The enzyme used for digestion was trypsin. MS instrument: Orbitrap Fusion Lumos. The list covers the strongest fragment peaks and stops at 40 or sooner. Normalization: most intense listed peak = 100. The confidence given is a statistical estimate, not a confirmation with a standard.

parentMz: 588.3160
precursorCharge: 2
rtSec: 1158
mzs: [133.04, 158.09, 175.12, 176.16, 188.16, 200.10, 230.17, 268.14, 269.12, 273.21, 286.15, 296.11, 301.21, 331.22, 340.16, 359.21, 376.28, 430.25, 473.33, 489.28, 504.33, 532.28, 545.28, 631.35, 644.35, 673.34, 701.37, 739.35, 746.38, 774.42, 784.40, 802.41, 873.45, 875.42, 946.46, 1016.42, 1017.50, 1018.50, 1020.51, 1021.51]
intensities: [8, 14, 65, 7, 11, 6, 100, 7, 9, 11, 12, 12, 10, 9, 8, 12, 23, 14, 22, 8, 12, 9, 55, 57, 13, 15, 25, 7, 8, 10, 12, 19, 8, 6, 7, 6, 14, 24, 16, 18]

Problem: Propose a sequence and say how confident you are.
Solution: [TMT6plex]-AEDVGTAQR (99%)

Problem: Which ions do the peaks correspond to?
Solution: 175.12 (y1 +R); 532.28 (y5); 631.35 (y6 +V); 746.38 (y7 +D); 875.42 (y8 +E); 301.21 (b1 +[TMT6plex]-A); 430.25 (b2 +E); 545.28 (b3 +D); 644.35 (b4 +V); 701.37 (b5 +G); 802.41 (b6 +T); 873.45 (b7 +A); 158.09 (y1-NH3); 286.15 (y2-NH3); 784.40 (b6-H2O); 273.21 (a1); 774.42 (a6); 200.10 (int AQ); 230.17 (tag ion)